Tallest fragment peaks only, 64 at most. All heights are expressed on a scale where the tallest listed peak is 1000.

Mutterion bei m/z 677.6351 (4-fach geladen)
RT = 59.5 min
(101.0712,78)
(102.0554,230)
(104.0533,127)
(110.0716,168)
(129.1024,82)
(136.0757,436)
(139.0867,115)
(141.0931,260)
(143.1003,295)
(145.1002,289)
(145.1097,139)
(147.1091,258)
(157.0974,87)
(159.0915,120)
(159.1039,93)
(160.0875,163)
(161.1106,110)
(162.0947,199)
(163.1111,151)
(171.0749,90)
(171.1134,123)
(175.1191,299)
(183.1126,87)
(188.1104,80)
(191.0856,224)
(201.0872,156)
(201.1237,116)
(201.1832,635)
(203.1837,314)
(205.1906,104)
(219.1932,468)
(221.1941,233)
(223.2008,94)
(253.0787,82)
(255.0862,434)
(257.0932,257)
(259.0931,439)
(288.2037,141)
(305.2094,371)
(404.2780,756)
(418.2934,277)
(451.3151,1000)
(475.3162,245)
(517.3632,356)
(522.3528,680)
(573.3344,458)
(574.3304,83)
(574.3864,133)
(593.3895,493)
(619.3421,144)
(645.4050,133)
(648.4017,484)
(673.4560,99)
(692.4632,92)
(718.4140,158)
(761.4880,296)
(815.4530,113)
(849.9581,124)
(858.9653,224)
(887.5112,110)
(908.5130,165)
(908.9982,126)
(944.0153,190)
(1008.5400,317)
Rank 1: [+304.2054]-VIMIVTDGRPQDSVAEVAAK[+304.2054] (99%)
Modifications: an iTRAQ 8-plex tag on the N-terminus and an iTRAQ 8-plex tag on K20; Elemental formula: C104[13C]14H203N31[15N]2O36S; Error: -3.2 ppm; Explained intensity: 38%; Species: Homo sapiens; Observed mass: 2706.511 Da
Interpreted peaks: y1 = 451.3151, y2 = 522.3528, y3 = 593.3895, y4 = 692.4632, b1 = 404.2780, b2 = 517.3632, b3 = 648.4017, b4 = 761.4880, b12^2 = 815.4530, b13^2 = 858.9653, b15^2 = 944.0153, b16^2 = 1008.5400, b13-18^2 = 849.9581, immonium Q = 101.0712, immonium E = 102.0554, immonium M = 104.0533, whole tag = 305.2094

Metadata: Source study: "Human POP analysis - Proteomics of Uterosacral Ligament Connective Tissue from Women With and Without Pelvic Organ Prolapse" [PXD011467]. Derived from Homo sapiens. Conditions of this sample: material: uterosacral ligament connective tissue. Enzyme: trypsin. The instrument in this experiment was Q Exactive.